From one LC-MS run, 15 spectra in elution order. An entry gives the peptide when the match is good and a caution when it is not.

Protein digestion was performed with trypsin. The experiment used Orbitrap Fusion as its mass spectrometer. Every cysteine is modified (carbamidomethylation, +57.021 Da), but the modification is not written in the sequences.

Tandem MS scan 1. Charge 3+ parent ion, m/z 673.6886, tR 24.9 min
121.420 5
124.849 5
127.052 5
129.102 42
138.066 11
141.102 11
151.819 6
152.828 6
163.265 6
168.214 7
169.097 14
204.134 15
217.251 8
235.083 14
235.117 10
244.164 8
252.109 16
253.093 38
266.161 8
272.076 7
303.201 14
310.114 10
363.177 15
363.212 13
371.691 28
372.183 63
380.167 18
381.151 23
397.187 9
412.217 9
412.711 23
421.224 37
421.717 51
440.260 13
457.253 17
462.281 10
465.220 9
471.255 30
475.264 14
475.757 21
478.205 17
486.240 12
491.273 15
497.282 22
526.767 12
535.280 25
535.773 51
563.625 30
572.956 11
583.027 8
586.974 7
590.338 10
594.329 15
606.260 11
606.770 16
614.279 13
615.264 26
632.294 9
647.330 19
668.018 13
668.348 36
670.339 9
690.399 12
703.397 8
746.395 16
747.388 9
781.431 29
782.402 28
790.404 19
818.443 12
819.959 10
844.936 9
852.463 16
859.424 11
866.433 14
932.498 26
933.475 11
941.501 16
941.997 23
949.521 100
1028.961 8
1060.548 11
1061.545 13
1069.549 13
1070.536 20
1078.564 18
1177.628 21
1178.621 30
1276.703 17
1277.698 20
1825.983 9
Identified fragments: 204.134 [y_2 +GK], 303.201 [y_3 +V], 440.260 [y_4 +H], 497.282 [y_5 +G], 668.348 [y_7 +GN], 781.431 [y_8 +L], 852.463 [y_9 +A], 949.521 [y_10 +P], 475.264 [y_10^2], 1078.564 [y_11 +E], 1177.628 [y_12 +V], 1276.703 [y_13 +V], 819.959 [y_16^2 +PHK], 253.093 [b_2 +HN[Deamidated]], 127.052 [b_2^2], 310.114 [b_3 +G], 381.151 [b_4 +A], 478.205 [b_5 +P], 615.264 [b_6 +H], 372.183 [b_7^2 +K], 421.717 [b_8^2 +V], 941.501 [b_9 +V], 471.255 [b_9^2], 1070.536 [b_10 +E], 535.773 [b_10^2], 790.404 [b_16^2], 129.102 [y_1-H2O], 932.498 [y_10-NH3], 1060.548 [y_11-H2O], 1061.545 [y_11-NH3], 235.083 [b_2-H2O], 363.177 [b_7-H2O^2], 412.711 [b_8-H2O^2], 526.767 [b_10-H2O^2], 668.018 [p-NH3^3], 141.102 [internal-AP-CO], 169.097 [internal-AP], 235.117 [internal-PH], 266.161 [internal-HK], 363.212 [internal-PHK], 462.281 [internal-PHKV], 1277.698 [y_13 isotope]
Match: HN[Deamidated]GAPHKVVEPALGNGHVGK (confidence 0.95)

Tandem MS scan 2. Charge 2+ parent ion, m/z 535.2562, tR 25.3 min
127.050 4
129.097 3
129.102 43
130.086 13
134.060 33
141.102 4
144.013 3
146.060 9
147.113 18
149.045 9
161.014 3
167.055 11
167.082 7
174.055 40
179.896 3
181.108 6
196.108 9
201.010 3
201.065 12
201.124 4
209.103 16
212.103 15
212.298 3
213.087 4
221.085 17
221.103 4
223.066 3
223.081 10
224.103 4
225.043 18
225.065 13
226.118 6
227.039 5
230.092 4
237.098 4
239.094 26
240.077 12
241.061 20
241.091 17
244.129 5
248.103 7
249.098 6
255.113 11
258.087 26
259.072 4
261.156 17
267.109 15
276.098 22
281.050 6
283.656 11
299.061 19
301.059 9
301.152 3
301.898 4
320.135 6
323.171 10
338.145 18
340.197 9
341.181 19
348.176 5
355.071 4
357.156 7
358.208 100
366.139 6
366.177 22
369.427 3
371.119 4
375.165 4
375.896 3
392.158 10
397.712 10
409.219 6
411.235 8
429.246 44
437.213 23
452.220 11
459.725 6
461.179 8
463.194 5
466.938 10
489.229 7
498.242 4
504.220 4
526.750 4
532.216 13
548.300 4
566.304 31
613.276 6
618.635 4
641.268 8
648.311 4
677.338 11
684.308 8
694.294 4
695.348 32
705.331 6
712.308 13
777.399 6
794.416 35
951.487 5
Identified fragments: 147.113 [y_1 +K], 261.156 [y_2 +N], 358.208 [y_3 +P], 429.246 [y_4 +A], 566.304 [y_5 +H], 283.656 [y_5^2], 695.348 [y_6 +E], 348.176 [y_6^2], 794.416 [y_7 +V], 397.712 [y_7^2], 276.098 [b_2 +GW[Dioxidation]], 375.165 [b_3 +V], 641.268 [b_5 +EH], 712.308 [b_6 +A], 129.102 [y_1-H2O], 130.086 [y_1-NH3], 244.129 [y_2-NH3], 340.197 [y_3-H2O], 341.181 [y_3-NH3], 411.235 [y_4-H2O], 677.338 [y_6-H2O], 258.087 [b_2-H2O], 357.156 [b_3-H2O], 694.294 [b_6-H2O], 248.103 [a_2], 613.276 [a_5], 684.308 [a_6], 320.135 [internal-EHA-H2O], 338.145 [internal-EHA], 366.177 [internal-VEH], 437.213 [internal-VEHA]
Match: GW[Dioxidation]VEHAPNK (confidence 0.90)

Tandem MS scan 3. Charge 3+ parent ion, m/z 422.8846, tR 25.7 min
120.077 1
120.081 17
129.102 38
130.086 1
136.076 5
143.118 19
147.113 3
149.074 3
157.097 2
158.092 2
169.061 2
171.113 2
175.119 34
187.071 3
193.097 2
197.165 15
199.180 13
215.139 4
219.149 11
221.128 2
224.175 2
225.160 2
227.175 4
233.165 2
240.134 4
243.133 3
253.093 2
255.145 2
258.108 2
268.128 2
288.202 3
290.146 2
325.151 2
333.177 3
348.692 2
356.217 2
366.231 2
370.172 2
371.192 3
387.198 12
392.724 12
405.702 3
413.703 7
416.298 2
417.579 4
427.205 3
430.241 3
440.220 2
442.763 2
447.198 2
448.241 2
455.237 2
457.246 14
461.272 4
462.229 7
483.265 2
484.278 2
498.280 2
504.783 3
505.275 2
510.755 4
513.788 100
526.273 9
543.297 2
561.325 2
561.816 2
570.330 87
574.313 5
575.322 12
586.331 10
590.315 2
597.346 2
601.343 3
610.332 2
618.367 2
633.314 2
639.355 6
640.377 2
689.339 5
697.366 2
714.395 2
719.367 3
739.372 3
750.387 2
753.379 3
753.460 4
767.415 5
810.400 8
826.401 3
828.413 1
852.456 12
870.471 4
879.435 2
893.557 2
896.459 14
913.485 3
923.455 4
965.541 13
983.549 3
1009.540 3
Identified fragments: 147.113 [y_1 +K], 333.177 [y_3 +GE], 461.272 [y_4 +K], 590.315 [y_5 +E], 753.379 [y_6 +Y], 810.400 [y_7 +G], 405.702 [y_7^2], 455.237 [y_8^2 +V], 171.113 [b_2 +GI], 129.102 [y_1-H2O], 130.086 [y_1-NH3], 143.118 [a_2], 136.076 [imm. Y]
Match: GIEGVGYEKGEK with an M+1 precursor (confidence 0.90)

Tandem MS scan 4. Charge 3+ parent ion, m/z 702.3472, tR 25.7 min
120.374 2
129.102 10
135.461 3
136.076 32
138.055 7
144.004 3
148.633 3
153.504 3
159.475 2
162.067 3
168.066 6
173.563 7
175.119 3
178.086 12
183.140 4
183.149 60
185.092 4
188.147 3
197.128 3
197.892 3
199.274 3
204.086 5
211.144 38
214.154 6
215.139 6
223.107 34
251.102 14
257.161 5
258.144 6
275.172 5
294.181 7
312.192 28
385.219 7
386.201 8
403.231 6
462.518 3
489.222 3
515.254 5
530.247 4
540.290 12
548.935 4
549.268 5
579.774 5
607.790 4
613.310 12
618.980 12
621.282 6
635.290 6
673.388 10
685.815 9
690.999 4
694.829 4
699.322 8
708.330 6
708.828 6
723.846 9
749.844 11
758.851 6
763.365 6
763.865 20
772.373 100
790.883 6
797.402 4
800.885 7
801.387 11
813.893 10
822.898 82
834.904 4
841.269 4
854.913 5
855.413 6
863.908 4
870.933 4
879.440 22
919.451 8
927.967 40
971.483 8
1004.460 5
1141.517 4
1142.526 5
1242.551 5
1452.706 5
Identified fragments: 275.172 [y_2 +QK], 403.231 [y_3 +Q], 540.290 [y_4 +H], 723.846 [y_11^2], 772.373 [y_12^2 +P], 822.898 [y_13^2 +T], 927.967 [y_15^2 +PI], 618.980 [y_15^3], 971.483 [y_16^2 +S], 251.102 [b_2 +YS], 129.102 [y_1-H2O], 257.161 [y_2-H2O], 258.144 [y_2-NH3], 385.219 [y_3-H2O], 386.201 [y_3-NH3], 763.365 [y_12-H2O^2], 763.865 [y_12-NH3^2], 813.893 [y_13-H2O^2], 870.933 [y_14-NH3^2], 919.451 [y_15-NH3^2], 223.107 [a_2], 183.149 [internal-PI-CO], 185.092 [internal-SP], 197.128 [internal-IT-H2O], 211.144 [internal-PI], 215.139 [internal-IT], 294.181 [internal-PIT-H2O], 312.192 [internal-PIT], 136.076 [imm. Y]
Match: YSPITPGYR[Methyl]HSYEHQQK (confidence 0.25); alternatively YSPITPGYRHSYE[Methyl]HQQK (confidence 0.10)
Positional isomers that this scan does not fully resolve.

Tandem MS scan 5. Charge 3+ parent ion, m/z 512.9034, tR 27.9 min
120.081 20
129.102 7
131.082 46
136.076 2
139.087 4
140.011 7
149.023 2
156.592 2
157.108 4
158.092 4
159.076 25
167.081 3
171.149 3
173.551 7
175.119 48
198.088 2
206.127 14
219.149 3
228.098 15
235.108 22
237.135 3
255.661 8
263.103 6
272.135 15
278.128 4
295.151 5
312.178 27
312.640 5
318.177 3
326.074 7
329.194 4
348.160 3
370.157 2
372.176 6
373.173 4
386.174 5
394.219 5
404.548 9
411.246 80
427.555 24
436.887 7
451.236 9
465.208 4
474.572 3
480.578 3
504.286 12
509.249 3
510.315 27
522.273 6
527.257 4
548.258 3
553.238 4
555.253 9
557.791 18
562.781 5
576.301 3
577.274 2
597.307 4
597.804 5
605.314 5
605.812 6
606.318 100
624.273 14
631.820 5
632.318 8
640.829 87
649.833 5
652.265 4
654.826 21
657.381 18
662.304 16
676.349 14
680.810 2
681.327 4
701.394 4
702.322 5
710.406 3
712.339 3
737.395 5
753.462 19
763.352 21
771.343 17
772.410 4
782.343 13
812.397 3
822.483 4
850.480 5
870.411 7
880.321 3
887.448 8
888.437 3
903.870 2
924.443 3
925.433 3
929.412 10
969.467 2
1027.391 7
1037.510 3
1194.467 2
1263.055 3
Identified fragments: 175.119 [y_1 +R], 312.178 [y_2 +H], 156.592 [y_2^2], 411.246 [y_3 +V], 206.127 [y_3^2], 510.315 [y_4 +V], 255.661 [y_4^2], 657.381 [y_5 +F], 329.194 [y_5^2], 772.410 [y_6 +D], 522.273 [y_8^2 +RD], 557.791 [y_9^2 +A], 606.318 [y_10^2 +P], 404.548 [y_10^3], 159.076 [b_2 +SA], 326.074 [b_3 +S[Phospho]], 880.321 [b_8], 1027.391 [b_9 +F], 157.108 [y_1-H2O], 158.092 [y_1-NH3], 295.151 [y_2-NH3], 394.219 [y_3-NH3], 870.411 [y_7-NH3], 597.307 [y_10-H2O^2], 597.804 [y_10-NH3^2], 640.829 [y_11-H3PO4^2], 680.810 [y_11-H2O^2], 676.349 [y_12-H3PO4^2], 228.098 [b_3-H3PO4], 782.343 [b_8-H3PO4], 929.412 [b_9-H3PO4], 465.208 [b_9-H3PO4^2], 131.082 [a_2], 235.108 [internal-DF-CO], 237.135 [internal-VH], 263.103 [internal-DF], 272.135 [internal-RD], 555.253 [internal-PARDD], 702.322 [internal-PARDDF], 120.081 [imm. F]
Match: SAS[Phospho]PARDDFVVHR (confidence 0.99)

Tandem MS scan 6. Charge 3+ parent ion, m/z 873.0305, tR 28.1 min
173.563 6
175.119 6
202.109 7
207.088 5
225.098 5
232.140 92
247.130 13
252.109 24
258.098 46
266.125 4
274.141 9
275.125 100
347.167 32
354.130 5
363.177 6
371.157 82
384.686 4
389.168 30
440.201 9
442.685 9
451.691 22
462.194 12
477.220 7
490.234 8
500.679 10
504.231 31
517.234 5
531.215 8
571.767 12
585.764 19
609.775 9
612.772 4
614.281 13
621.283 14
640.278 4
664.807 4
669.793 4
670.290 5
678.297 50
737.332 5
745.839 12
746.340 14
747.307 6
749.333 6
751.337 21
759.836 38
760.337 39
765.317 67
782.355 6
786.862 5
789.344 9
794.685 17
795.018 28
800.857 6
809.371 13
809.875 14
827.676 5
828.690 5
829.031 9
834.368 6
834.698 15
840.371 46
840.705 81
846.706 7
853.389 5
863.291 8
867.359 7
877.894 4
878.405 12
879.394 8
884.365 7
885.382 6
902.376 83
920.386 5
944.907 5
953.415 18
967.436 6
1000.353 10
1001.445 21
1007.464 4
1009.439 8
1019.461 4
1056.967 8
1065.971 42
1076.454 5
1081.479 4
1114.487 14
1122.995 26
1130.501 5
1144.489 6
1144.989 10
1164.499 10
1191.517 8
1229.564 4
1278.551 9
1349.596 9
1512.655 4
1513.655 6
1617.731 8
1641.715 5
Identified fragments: 175.119 [y_1 +R], 232.140 [y_2 +G], 347.167 [y_3 +D], 462.194 [y_4 +D], 863.291 [y_7 +SFS[Phospho]], 1000.353 [y_8 +H], 500.679 [y_8^2], 275.125 [b_2 +HH], 389.168 [b_3 +N], 614.281 [b_5 +PQ], 751.337 [b_6 +H], 879.394 [b_7 +Q], 440.201 [b_7^2], 1007.464 [b_8 +Q], 504.231 [b_8^2], 585.764 [b_9^2 +Y], 621.283 [b_10^2 +A], 678.297 [b_11^2 +N], 759.836 [b_12^2 +Y], 1617.731 [b_13 +V], 809.371 [b_13^2], 877.894 [b_14^2 +H], 531.215 [y_5-H3PO4], 765.317 [y_7-H3PO4], 902.376 [y_8-H3PO4], 451.691 [y_8-H3PO4^2], 1001.445 [y_9-H3PO4], 1164.499 [y_10-H3PO4], 1278.551 [y_11-H3PO4], 1349.596 [y_12-H3PO4], 1512.655 [y_13-H3PO4], 953.415 [y_16-H3PO4^2], 1065.971 [y_18-H3PO4^2], 1122.995 [y_19-H3PO4^2], 1191.517 [y_20-H3PO4^2], 371.157 [b_3-H2O], 612.772 [b_10-NH3^2], 669.793 [b_11-NH3^2], 800.857 [b_13-NH3^2], 1144.489 [b_19-H3PO4^2], 247.130 [a_2], 840.371 [p-H3PO4^3], 867.359 [p-NH3^3], 207.088 [internal-HS-H2O], 225.098 [internal-HS], 252.109 [internal-HN], 266.125 [internal-QH], 363.177 [internal-PQH], 477.220 [internal-HNPQ], 782.355 [internal-PQHQQY], 670.290 [b_11-NH3^2 isotope], 760.337 [b_12^2 isotope], 809.875 [b_13^2 isotope], 840.705 [p-H3PO4^3 isotope], 1144.989 [b_19-H3PO4^2 isotope], 1513.655 [y_13-H3PO4 isotope]
Match: HHNPQHQQYANYVHSFS[Phospho]DDGR (confidence 0.90); alternatively HHNPQHQQYANYVHS[Phospho]FSDDGR (confidence 0.05)
Positional isomers that this scan does not fully resolve.

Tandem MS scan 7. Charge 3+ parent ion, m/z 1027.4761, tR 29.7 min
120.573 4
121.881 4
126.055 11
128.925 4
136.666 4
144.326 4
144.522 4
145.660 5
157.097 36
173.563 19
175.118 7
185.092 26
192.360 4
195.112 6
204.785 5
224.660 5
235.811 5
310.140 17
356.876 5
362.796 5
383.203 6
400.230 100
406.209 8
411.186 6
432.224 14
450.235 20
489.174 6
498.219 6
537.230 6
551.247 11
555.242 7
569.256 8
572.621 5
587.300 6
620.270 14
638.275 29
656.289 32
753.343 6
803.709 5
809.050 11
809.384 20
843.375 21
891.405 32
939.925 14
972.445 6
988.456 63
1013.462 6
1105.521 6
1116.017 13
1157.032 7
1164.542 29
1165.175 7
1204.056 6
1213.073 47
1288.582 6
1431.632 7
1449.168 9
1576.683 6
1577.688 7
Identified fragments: no ion series assigned
Match: unknown

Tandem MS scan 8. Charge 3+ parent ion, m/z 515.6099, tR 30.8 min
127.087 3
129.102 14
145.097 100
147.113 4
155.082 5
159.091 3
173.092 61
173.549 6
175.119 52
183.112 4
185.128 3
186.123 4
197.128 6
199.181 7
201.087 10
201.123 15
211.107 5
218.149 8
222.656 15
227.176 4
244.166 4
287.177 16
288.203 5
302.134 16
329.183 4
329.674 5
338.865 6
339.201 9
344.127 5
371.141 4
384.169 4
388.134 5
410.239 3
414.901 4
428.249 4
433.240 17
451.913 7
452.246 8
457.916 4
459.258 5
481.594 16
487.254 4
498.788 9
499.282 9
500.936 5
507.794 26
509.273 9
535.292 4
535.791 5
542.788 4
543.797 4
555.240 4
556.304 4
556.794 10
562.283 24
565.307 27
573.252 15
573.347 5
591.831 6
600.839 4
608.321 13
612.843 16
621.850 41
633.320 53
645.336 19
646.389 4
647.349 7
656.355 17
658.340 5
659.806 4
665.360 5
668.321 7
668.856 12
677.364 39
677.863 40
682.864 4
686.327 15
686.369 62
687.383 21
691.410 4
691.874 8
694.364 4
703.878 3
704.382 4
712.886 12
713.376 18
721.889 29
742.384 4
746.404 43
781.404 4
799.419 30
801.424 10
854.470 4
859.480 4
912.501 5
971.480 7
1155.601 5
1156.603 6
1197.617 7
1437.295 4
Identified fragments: no ion series assigned
Match: none found

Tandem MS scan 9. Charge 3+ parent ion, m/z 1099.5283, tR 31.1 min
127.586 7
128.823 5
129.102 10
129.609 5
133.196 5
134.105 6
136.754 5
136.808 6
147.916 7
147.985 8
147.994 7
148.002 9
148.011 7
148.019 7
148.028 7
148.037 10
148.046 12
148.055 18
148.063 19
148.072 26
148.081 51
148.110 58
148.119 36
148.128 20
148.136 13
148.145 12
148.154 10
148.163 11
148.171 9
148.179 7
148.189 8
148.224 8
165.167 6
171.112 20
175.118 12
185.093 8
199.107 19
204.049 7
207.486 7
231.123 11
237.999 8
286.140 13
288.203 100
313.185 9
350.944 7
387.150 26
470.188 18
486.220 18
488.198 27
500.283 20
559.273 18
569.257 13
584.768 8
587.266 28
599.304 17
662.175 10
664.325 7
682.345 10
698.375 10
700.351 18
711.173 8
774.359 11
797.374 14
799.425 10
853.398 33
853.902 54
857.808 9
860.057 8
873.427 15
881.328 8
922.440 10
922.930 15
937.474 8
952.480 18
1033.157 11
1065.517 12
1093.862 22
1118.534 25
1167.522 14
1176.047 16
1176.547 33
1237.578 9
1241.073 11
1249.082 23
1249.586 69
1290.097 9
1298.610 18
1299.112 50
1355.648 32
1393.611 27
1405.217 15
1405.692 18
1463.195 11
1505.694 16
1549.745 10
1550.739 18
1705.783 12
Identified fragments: 175.118 [y_1 +R], 288.203 [y_2 +L], 500.283 [y_4 +PD], 797.374 [y_6 +CH], 1167.522 [y_10], 1393.611 [y_12 +PE], 1705.783 [y_15 +PSK], 853.398 [y_15^2], 1249.082 [y_21^2], 1298.610 [y_22^2 +V], 1033.157 [y_27^3], 1065.517 [y_28^3 +P], 199.107 [b_2 +TP], 286.140 [b_3 +S], 488.198 [b_5 +SD], 587.266 [b_6 +V], 700.351 [b_7 +L], 799.425 [b_8 +V], 1290.097 [y_22-NH3^2], 470.188 [b_5-H2O], 569.257 [b_6-H2O], 682.345 [b_7-H2O], 171.112 [a_2], 559.273 [a_6], 313.185 [internal-PSK], 387.150 [internal-PSSD], 486.220 [internal-PSSDV], 599.304 [internal-PSSDVL], 853.902 [y_15^2 isotope], 1249.586 [y_21^2 isotope], 1299.112 [y_22^2 isotope]
Match: TPSSDVLVFDYTKHPSKPEPSGECHPDLR with an M+1 precursor (confidence 0.90)

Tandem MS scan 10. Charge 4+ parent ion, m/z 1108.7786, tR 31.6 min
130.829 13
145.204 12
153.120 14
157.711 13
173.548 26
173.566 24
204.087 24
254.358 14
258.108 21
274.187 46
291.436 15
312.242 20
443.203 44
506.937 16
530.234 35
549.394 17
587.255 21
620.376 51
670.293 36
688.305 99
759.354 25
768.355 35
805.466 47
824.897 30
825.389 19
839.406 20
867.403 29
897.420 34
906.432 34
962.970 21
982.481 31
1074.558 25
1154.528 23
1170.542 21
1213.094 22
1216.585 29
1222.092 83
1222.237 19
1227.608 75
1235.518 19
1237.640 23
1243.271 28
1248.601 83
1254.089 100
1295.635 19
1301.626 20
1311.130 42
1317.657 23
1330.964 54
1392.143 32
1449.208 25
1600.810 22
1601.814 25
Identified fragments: 274.187 [y_2 +VR], 1154.528 [y_9], 867.403 [y_14^2], 1254.089 [y_21^2], 1248.601 [y_33^3], 443.203 [b_4], 530.234 [b_5 +S], 587.255 [b_6 +G], 688.305 [b_7 +T], 768.355 [b_16^2], 824.897 [b_17^2 +L], 906.432 [b_18^2 +Y], 962.970 [b_19^2 +I], 1222.092 [y_21-CH4SO^2], 1301.626 [y_22-H2O^2], 670.293 [b_7-H2O], 759.354 [b_16-H2O^2], 897.420 [b_18-H2O^2]
Match: ASFHSGTPPPFGGASHLYIPAPPHHHPHHHAPQQHQM[Oxidation]DVR with an M+1 precursor (confidence 0.75)

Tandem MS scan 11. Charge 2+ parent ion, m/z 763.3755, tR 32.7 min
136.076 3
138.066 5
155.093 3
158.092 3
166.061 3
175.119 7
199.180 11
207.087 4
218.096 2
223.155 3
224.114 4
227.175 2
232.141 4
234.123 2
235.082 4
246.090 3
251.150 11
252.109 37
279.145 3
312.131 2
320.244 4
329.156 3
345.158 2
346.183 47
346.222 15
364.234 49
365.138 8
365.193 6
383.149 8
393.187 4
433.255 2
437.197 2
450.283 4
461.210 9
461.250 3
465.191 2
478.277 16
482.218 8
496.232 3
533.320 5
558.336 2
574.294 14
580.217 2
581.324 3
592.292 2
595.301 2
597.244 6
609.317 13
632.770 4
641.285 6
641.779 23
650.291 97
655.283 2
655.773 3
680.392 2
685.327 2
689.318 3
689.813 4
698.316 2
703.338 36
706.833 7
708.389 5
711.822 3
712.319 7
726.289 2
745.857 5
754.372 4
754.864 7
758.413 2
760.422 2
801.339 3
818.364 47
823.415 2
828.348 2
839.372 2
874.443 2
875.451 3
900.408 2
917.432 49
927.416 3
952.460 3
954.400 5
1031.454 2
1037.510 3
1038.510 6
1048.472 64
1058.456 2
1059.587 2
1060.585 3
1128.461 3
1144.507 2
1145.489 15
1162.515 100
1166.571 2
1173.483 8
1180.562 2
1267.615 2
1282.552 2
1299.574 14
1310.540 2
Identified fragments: no ion series assigned
Match: unidentified

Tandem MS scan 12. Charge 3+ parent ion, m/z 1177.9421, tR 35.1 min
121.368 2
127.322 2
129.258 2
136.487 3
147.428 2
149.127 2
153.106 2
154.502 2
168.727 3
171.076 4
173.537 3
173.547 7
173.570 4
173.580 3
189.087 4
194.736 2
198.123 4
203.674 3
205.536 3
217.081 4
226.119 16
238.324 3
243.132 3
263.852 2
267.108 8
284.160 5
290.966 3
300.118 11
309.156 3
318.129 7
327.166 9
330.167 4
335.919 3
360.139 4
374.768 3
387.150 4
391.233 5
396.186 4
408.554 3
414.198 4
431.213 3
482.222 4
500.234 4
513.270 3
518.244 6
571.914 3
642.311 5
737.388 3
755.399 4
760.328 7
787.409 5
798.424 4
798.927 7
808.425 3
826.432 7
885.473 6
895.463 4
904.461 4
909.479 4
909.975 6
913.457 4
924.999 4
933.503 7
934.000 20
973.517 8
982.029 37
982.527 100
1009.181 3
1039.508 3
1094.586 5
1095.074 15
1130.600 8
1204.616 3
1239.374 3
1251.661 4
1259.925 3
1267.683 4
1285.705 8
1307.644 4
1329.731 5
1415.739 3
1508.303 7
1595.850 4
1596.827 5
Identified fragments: no ion series assigned
Match: no reliable match

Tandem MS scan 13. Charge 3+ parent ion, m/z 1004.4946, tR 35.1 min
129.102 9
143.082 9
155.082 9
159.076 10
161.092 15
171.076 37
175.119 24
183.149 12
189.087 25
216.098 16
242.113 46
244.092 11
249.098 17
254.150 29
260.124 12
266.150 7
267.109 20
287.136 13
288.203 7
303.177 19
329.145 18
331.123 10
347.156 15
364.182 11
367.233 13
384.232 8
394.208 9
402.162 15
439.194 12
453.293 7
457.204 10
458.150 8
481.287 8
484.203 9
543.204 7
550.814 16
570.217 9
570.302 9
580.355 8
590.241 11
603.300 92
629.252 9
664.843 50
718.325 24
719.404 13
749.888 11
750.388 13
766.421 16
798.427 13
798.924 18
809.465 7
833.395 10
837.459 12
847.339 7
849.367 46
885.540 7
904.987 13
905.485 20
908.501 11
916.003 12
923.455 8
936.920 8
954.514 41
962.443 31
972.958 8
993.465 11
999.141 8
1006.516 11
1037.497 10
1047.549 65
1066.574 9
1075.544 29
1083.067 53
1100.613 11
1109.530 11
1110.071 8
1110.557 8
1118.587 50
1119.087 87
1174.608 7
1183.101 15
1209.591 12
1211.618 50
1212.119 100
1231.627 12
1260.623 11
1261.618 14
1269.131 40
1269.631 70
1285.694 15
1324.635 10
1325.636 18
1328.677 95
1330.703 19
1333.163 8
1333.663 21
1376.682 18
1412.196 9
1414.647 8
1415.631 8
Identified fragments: no ion series assigned
Match: no reliable match

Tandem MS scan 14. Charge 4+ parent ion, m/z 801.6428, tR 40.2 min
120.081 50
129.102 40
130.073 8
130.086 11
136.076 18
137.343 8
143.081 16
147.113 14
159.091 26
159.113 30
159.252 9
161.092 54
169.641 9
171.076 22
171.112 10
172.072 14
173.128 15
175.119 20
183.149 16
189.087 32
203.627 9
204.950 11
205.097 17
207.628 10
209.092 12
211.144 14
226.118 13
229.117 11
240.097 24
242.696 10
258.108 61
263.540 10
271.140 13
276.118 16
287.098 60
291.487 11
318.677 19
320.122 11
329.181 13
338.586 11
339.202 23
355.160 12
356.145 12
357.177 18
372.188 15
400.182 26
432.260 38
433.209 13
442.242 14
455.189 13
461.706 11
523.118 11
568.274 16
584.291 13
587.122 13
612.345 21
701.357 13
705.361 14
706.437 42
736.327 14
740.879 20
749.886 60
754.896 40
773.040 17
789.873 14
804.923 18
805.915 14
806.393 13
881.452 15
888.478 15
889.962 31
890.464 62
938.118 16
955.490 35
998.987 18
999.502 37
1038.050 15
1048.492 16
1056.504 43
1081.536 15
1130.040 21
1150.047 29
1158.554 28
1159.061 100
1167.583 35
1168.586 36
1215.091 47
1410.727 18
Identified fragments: 147.113 [y_1 +K], 432.260 [y_3 +WV], 955.490 [y_8], 1167.583 [y_10 +PD], 584.291 [y_10^2], 705.361 [y_12^2 +NK], 754.896 [y_13^2 +V], 889.962 [y_16^2 +GNV], 998.987 [y_18^2 +SM], 1056.504 [y_19^2 +D], 1130.040 [y_20^2 +F], 1158.554 [y_21^2 +G], 1215.091 [y_22^2 +L], 189.087 [b_2 +TS], 276.118 [b_3 +S], 129.102 [y_1-H2O], 130.086 [y_1-NH3], 881.452 [y_16-NH3^2], 1150.047 [y_21-NH3^2], 171.076 [b_2-H2O], 258.108 [b_3-H2O], 357.177 [b_4-H2O], 161.092 [a_2], 271.140 [internal-VGN], 287.098 [internal-GND], 320.122 [internal-GFD], 400.182 [internal-GNDI], 433.209 [internal-LGFD], 120.081 [imm. F], 159.091 [imm. W], 890.464 [y_16^2 isotope], 1159.061 [y_21^2 isotope], 1168.586 [y_10 isotope]
Match: TSSVGNDILGFDSMGNVVNKPDHGTLDWVK with an M+1 precursor (confidence 0.90)

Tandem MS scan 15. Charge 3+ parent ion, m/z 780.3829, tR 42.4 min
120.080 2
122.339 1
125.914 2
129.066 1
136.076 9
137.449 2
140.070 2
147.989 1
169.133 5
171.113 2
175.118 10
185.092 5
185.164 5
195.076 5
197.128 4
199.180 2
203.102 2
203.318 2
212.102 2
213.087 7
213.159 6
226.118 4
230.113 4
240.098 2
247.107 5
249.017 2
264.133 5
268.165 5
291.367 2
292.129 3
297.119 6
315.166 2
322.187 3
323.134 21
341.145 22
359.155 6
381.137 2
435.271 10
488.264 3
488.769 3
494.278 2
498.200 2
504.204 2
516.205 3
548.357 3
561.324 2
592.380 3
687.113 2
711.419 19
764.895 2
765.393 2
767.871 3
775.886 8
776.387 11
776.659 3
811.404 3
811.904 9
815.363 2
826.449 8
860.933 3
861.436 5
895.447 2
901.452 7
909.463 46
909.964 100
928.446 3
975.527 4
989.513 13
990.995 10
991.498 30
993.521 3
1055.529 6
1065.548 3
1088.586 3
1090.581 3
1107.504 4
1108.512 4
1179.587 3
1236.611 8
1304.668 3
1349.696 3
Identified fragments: no ion series assigned
Match: none found